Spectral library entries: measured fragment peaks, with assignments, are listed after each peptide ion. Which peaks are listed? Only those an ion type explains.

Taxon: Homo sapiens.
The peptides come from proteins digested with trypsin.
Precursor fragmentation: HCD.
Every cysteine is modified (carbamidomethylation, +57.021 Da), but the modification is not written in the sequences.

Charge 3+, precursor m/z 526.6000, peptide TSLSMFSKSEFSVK
129.102;100.0 [y1-18]
120.081;71.8 [imm F]
147.113;36.2 [y1]
638.815;11.5 [y11^2]
911.483;11.4 [y8]
1058.551;9.2 [y9]
696.356;8.9 [y6]
695.358;5.2 [y12^2]
529.780;5.2 [y9^2]
824.455;4.7 [y7]
1276.627;3.2 [y11]
1189.594;3.0 [y10]
Probability: 99%